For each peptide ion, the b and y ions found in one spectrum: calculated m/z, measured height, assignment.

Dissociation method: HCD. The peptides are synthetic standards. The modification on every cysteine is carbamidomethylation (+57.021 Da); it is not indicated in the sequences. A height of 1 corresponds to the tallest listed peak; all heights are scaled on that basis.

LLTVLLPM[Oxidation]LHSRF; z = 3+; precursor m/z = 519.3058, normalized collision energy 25
166.09=0.03 = y1
227.18=0.55 = b2
273.64=0.01 = y4^2+
322.19=0.01 = y2
328.22=0.13 = b3
330.18=0.01 = y5^2+
403.70=0.01 = y6^2+
409.22=0.05 = y3
427.29=0.13 = b4
452.23=0.76 = y7^2+
508.77=0.39 = y8^2+
540.38=0.02 = b5
546.28=0.05 = y4
565.31=0.67 = y9^2+
614.85=0.29 = y10^2+
653.46=0.01 = b6
659.36=0.02 = y5
665.37=1.00 = y11^2+
721.91=0.07 = y12^2+
806.40=0.01 = y6
903.45=0.39 = y7
1016.53=0.04 = y8
1129.62=0.05 = y9

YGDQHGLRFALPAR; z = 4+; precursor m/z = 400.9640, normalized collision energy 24
172.11=0.03 = y3^2+
175.12=0.02 = y1
221.09=0.01 = b2
246.16=0.01 = y2
301.12=0.01 = b5^2+
336.12=0.02 = b3
343.21=0.10 = y3
379.89=0.04 = y10^3+
382.52=0.01 = b10^3+
415.75=0.01 = y7^2+
420.22=0.01 = b11^3+
422.58=0.04 = y11^3+
456.29=0.01 = y4
460.92=0.09 = y12^3+
464.23=0.01 = b8^2+
472.30=0.02 = y8^2+
479.93=1.00 = y13^3+
500.81=0.16 = y9^2+
527.33=0.01 = y5
537.76=0.01 = b9^2+
569.34=0.13 = y10^2+
573.28=0.05 = b10^2+
629.82=0.01 = b11^2+
633.36=0.03 = y11^2+
674.40=0.01 = y6

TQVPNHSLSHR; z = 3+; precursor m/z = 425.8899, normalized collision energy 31
175.12=0.20 = y1
230.11=0.62 = b2
312.18=0.04 = y2
329.18=0.05 = b3
368.70=0.20 = y6^2+
399.21=0.14 = y3
425.72=0.19 = y7^2+
474.24=1.00 = y8^2+
512.29=0.12 = y4
523.78=0.57 = y9^2+
599.33=0.35 = y5
736.38=0.18 = y6
850.43=0.09 = y7
947.48=0.09 = y8

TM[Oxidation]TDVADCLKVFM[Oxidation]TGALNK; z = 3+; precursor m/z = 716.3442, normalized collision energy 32
147.11=0.43 = y1
249.09=1.00 = b2
261.16=0.48 = y2
350.14=0.20 = b3
374.24=0.11 = y3
465.16=0.23 = b4
502.30=0.25 = y5
564.23=0.07 = b5
603.35=0.13 = y6
699.37=0.44 = y12^2+
750.38=0.11 = y7
756.88=0.22 = y13^2+
792.40=0.64 = y14^2+
841.93=0.34 = y15^2+
897.45=0.53 = y8
899.45=0.35 = y16^2+
949.97=1.00 = y17^2+
996.52=0.37 = y9
1124.61=0.09 = y10

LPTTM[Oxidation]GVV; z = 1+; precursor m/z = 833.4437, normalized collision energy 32
211.14=0.49 = b2
312.19=0.36 = b3
413.24=0.56 = b4
421.21=0.18 = y4
522.26=0.37 = y5
560.27=0.44 = b5
617.30=0.51 = b6
716.36=1.00 = b7
720.36=0.80 = y7

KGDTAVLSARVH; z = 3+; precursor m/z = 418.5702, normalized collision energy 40
156.08=0.68 = y1
186.12=0.04 = b2
241.65=0.02 = y4^2+
255.15=0.16 = y2
285.16=0.07 = y5^2+
301.15=0.15 = b3
341.70=0.03 = y6^2+
402.20=0.07 = b4
411.25=0.09 = y3
473.24=0.29 = b5
482.28=0.22 = y4
500.28=0.02 = b10^2+
569.32=1.00 = y5
572.30=0.14 = b6
682.40=0.50 = y6
781.47=0.09 = y7
852.51=0.03 = y8

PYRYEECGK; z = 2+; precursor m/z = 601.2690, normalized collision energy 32
147.11=0.77 = y1
204.13=0.86 = y2
364.16=0.66 = y3
417.22=0.21 = b3
419.69=0.10 = b6^2+
493.21=0.24 = y4
499.71=0.13 = b7^2+
552.74=0.17 = y8^2+
709.33=0.35 = b5
785.31=0.21 = y6
838.37=1.00 = b6
941.41=0.20 = y7
998.40=0.29 = b7
1055.43=0.61 = b8
1104.48=0.15 = y8